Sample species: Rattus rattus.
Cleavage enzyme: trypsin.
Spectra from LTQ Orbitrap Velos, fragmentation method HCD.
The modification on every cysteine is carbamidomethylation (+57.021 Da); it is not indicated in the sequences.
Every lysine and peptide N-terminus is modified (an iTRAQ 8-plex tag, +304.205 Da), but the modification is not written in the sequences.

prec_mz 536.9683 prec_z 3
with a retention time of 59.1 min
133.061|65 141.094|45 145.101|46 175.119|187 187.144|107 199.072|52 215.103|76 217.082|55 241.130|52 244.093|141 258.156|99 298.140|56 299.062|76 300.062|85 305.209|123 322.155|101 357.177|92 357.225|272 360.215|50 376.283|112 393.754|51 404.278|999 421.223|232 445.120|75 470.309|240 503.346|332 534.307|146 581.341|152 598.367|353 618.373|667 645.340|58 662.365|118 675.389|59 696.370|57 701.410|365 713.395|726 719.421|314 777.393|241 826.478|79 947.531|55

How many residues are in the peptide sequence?
It contains 11 residues.

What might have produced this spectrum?
VVDTIDQLVM(+15.99)R
How sure: 99%

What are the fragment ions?
y1 (175.119) | y2 (322.155) | y3 (421.223) | y4 (534.307) | y5 (662.365) | y6 (777.393) | b1 (404.278) | b2 (503.346) | b3 (618.373) | b4 (719.421) | b6 (947.531) | y2-CH4SO (258.156) | y3-CH4SO (357.225) | y4-CH4SO (470.309) | y5-CH4SO (598.367) | y5-NH3 (645.340) | y6-CH4SO (713.395) | y7-CH4SO (826.478) | b4-H2O (701.410) | a1 (376.283) | int(DT-H2O) (199.072) | int(VD) (215.103) | int(DT) (217.082) | int(DQ) (244.093) | int(IDQ) (357.177) | tag ion (305.209)

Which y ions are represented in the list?
y1, y2, y3, y4, y5 and y6.

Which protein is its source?
Splicing factor, arginine/serine-rich 14 (Predicted) (Sugp2, A6KA71, Rattus norvegicus), residues 569 to 579.

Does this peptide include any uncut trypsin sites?
No, none.

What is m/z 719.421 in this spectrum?
The ion at m/z 719.421 is b4, corresponding to the first 4 residues (VVDT), charge 1+.